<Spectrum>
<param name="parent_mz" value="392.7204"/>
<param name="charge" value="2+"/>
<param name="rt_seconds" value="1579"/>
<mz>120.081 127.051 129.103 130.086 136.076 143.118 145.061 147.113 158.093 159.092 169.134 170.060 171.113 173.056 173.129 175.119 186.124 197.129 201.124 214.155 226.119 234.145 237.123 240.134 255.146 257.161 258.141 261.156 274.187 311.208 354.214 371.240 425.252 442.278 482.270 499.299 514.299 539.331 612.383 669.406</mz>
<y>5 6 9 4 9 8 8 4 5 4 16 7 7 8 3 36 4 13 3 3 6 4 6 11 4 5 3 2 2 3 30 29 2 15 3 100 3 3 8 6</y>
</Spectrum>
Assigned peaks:
ion	m/z
y1 +R	175.119
y4 +LNP	499.299
y5 +L	612.383
y6 +G	669.406
b2 +DG	173.056
y1-NH3	158.093
y2-NH3	255.146
y4-NH3	482.270
a2	145.061
internal-GL-CO	143.118
internal-GL	171.113
Hits: {"DGLLNPR": 0.95}
Calculated mass: 783.4239 Da; Precursor mass error: +3.0 ppm; Cleavages seen: 4 of 6; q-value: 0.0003; Protein match: Queuosine 5'-phosphate N-glycosylase/hydrolase (QNG1, Q5T6V5); Residues: 2-8; Precursor neutral mass: 783.426 Da; Stretches of unproven order: L4-P6

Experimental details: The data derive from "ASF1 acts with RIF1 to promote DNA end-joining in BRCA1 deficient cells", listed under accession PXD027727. The specimen is from Homo sapiens. Conditions of this sample: strain: HEK293T; material: cells; genotype: overexpression of SFB-tagged ASF1A; treatment: bait: SFB-ASF1A; extract: tandem affinity purification. Cleavage enzyme: trypsin. Precursors were fragmented using HCD; instrument: Q Exactive HF.